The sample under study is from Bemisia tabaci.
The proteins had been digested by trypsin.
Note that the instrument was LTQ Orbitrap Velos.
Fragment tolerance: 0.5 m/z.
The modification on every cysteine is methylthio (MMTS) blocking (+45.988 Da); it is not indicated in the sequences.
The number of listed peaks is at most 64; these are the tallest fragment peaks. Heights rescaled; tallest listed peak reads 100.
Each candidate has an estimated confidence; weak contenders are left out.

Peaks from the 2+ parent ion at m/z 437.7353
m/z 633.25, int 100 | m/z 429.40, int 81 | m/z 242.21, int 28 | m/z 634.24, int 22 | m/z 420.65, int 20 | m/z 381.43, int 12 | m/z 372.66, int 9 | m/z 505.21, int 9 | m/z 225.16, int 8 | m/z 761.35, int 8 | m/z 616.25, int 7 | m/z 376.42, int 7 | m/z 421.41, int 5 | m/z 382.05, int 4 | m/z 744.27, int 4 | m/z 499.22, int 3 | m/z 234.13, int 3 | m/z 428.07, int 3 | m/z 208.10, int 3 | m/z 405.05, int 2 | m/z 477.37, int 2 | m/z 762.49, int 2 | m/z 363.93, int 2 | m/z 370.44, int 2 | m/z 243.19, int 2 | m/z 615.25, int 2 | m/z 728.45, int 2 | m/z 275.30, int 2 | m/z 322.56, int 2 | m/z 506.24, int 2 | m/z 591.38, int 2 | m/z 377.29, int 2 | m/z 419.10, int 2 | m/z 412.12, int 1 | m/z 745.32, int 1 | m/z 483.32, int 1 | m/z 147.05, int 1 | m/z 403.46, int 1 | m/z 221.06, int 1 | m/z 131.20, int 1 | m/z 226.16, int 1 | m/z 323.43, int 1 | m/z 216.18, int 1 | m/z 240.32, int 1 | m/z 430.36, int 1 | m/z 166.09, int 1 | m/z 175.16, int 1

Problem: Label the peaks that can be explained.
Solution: 505.21 [y5], 633.25 [y6], 761.35 [y7], 381.43 [y7^2+], 242.21 [b2], 499.22 [b4], 728.45 [b7], 615.25 [y6-H2O], 616.25 [y6-NH3], 744.27 [y7-NH3], 225.16 [b2-NH3], 372.66 [y7-H2O^2+ or y7-NH3^2+], 506.24 [y5 M+1], 634.24 [y6 M+1], 745.32 [y7-NH3 M+1], 762.49 [y7 M+1]

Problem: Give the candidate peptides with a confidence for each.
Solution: IQQETGAK
Assignment confidence: 99%
Close rivals: nothing close

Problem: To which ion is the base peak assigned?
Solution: It is y6 at m/z 633.25: the last 6 residues (QETGAK), charge 1+.

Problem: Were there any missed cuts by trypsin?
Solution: No missed sites.

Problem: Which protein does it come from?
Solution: K Homology domain-containing protein (BEMITA_LOCUS14208, A0A9P0APU7), residues 340 to 347; number of other genes with the same peptide: 1.

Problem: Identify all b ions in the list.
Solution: b2, b4 and b7.